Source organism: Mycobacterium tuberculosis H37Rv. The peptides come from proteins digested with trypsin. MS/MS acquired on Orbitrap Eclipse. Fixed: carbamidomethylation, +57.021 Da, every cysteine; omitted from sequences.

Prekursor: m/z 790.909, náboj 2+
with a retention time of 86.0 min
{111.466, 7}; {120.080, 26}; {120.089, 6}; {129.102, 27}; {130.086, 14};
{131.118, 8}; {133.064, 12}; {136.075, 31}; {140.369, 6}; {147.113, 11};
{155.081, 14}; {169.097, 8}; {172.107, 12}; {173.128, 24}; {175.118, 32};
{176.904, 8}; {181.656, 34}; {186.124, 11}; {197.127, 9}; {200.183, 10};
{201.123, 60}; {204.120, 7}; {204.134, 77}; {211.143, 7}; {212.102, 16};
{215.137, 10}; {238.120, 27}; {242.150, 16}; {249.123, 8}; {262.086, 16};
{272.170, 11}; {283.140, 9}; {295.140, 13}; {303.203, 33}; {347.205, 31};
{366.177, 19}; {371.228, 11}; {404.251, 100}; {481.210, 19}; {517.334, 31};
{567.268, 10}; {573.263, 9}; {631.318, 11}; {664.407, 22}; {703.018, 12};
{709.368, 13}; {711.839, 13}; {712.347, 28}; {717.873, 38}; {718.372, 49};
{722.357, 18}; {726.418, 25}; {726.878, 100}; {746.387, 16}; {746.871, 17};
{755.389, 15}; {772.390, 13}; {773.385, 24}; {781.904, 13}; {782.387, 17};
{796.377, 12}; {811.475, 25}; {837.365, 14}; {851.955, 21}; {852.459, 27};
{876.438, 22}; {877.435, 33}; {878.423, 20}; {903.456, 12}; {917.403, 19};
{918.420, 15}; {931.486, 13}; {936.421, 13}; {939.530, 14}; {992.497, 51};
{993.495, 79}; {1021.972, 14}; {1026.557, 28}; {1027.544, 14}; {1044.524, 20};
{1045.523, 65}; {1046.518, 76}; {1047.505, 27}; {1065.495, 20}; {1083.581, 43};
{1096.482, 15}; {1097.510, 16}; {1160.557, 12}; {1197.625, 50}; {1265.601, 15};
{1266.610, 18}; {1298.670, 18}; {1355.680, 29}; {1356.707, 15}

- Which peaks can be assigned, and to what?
  y1 +K (147.11) | y2 +G (204.13) | y3 +V (303.20) | y4 +T (404.25) | y5 +I (517.33) | y6 +F (664.41) | y7 +F (811.48) | y8 +Q (939.53) | y9 +S (1026.56) | y10 +G (1083.58) | y11 +N (1197.63) | y12 +T (1298.67) | y13 +G (1355.68) | y14++ +P (726.88) | y15++ +G (755.39) | b4 (283.14) | b10 (917.40) | y1-H2O (129.10) | y1-NH3 (130.09) | y2-H2O (186.12) | y14-H2O++ (717.87) | y14-NH3++ (718.37) | y15-H2O++ (746.39) | y15-NH3++ (746.87) | b5-H2O (366.18) | b6-NH3 (481.21) | parent-H2O++ (781.90) | parent-NH3++ (782.39) | int GPG (212.10) | int ITVG (371.23) | Imm-F (120.08)

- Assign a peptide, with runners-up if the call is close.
  AGPGTNGSQFFITVGK
Estimated probability: 0.99

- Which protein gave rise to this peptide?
  Peptidyl-prolyl cis-trans isomerase A (ppiA, P9WHW3), residues 118 to 133.

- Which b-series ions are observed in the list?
  b4 and b10.

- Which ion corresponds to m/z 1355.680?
  Ion: y13. m/z: 1355.680. Corresponds to the last 13 residues (GTNGSQFFITVGK), charge 1+.

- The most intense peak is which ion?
  For m/z 726.878, the assignment is y14++: the last 14 residues (PGTNGSQFFITVGK), charge 2+.